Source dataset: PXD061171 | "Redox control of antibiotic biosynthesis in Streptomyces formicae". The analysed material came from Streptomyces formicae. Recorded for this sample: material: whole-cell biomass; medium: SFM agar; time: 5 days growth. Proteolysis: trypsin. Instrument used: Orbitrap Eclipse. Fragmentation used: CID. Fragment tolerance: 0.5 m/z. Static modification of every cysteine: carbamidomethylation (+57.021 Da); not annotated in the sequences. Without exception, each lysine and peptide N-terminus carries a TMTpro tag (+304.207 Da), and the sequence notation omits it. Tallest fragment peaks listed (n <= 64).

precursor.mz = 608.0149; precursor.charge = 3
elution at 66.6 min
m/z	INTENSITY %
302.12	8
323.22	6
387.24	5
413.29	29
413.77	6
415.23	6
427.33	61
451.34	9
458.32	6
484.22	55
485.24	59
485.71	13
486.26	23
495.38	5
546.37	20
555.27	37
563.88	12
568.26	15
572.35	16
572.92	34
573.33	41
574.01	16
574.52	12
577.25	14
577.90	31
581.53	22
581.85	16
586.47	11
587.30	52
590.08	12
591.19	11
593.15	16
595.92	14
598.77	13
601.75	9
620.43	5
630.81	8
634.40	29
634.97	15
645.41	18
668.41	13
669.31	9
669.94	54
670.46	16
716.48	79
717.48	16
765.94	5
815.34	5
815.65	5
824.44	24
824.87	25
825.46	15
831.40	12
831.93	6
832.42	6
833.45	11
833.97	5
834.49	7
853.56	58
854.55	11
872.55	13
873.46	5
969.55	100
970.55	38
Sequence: QIVAHPGFLAPPDR (confidence 0.99)
Calculated monoisotopic mass: 1821.0222 Da; Mass error: +0.4 ppm; Intensity explained: 55%; Cleavages seen: 10 of 13; Stretches of unproven order: Q1-I2, G7-F8, P12-D13
Interpreted peaks:
969.55: y9
716.48: b4
427.33: b5 2+
485.24: y9 2+
853.56: b5
484.22: y4
669.94: b10 2+
970.55: y9 M+1
555.27: y5
577.90: b8 2+
634.40: b9 2+
824.44: b13 2+
546.37: b2
645.41: b3
717.48: b4 M+1
872.55: y8
668.41: y6
854.55: b5 M+1
495.38: b7-H2O 2+
387.24: y3
873.46: y8 M+1